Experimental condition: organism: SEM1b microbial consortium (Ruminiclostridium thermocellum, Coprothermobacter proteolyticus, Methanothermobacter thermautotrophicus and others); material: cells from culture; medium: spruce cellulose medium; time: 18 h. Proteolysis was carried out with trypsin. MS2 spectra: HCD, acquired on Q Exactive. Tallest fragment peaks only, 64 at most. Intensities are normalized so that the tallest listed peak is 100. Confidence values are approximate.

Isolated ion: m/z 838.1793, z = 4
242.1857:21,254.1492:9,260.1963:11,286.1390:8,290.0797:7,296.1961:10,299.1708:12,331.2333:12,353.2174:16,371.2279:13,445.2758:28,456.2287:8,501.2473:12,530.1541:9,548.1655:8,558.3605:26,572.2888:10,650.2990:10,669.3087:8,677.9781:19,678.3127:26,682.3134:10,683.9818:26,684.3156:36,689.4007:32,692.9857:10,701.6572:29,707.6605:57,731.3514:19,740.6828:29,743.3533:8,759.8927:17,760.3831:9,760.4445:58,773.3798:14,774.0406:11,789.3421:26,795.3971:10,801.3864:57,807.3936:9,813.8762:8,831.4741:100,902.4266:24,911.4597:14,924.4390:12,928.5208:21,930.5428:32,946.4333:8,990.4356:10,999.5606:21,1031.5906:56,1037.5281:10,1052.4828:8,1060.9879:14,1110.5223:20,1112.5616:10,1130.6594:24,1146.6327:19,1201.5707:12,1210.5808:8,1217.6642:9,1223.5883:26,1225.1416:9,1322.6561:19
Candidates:
  LKEEC(pam)DIPIFHDDQHGTAVVTVAAMINALK [70%]
Precursor neutral mass: 3348.688 Da
Matched peaks:
ion	m/z
b(2)	242.1857
y(2)	260.1963
int(C(pam)D)	290.0797
int(INA)	299.1708
y(3)	331.2333
b(3)-H2O	353.2174
b(3)	371.2279
y(4)	445.2758
int(EEC(pam)D)	548.1655
y(5)	558.3605
b(16) 3+	650.2990
b(17) 3+	683.9818
b(17) 3+ isotope	684.3156
y(6)	689.4007
b(18) 3+	707.6605
b(19) 3+	740.6828
y(7)	760.4445
b(6)	789.3421
b(21) 3+	807.3936
b(13) 2+	813.8762
y(8)	831.4741
b(7)	902.4266
y(9)	930.5428
b(15) 2+	946.4333
y(10)	1031.5906
y(20)-NH3 2+	1037.5281
b(18)-NH3 2+	1052.4828
b(18) 2+	1060.9879
b(19) 2+	1110.5223
b(9)	1112.5616
y(11)	1130.6594
b(21)-H2O 2+	1201.5707
b(21) 2+	1210.5808